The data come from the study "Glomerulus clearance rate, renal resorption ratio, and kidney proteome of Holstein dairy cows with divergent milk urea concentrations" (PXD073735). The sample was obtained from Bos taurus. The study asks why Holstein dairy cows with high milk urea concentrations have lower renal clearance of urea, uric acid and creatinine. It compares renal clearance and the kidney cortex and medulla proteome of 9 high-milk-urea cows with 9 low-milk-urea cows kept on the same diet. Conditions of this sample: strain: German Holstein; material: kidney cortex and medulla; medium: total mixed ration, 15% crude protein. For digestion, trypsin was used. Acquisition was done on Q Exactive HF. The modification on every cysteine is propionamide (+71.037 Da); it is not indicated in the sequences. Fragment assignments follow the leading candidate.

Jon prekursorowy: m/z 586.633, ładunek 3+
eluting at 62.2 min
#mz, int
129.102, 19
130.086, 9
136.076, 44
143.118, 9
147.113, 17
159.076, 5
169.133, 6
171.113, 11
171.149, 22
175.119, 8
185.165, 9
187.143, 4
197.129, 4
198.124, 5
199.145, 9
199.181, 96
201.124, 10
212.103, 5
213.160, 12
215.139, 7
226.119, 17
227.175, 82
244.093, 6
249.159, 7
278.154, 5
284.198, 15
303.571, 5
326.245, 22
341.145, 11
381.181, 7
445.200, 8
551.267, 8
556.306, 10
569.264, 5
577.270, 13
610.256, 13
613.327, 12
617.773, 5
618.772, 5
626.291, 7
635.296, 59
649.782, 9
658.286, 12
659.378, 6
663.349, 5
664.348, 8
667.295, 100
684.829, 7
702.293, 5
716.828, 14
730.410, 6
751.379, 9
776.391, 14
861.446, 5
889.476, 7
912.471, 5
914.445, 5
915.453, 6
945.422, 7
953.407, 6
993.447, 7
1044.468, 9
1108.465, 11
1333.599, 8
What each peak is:
- 147.113: y1
- 381.181: y3
- 993.447: y8
- 1108.465: y9
- 618.772: y10^2
- 1333.599: y11
- 667.295: y11^2
- 716.828: y12^2
- 227.175: b2
- 326.245: b3
- 129.102: y1-18
- 130.086: y1-17
- 610.256: y10-17^2
- 635.296: y11-64^2
- 658.286: y11-18^2
- 684.829: y12-64^2
- 199.181: a2
- 169.133: internal VP-28
- 171.149: internal VV-28
- 185.165: internal LV-28
- 197.129: internal VP
- 198.124: internal PQ-28
- 199.145: internal VV
- 201.124: internal LS
- 213.160: internal LV
- 226.119: internal PQ
- 244.093: internal QD
- 341.145: internal PQD
Match: LLVVPQDGSHW[Dioxidation]LSM[Oxidation]K 0.80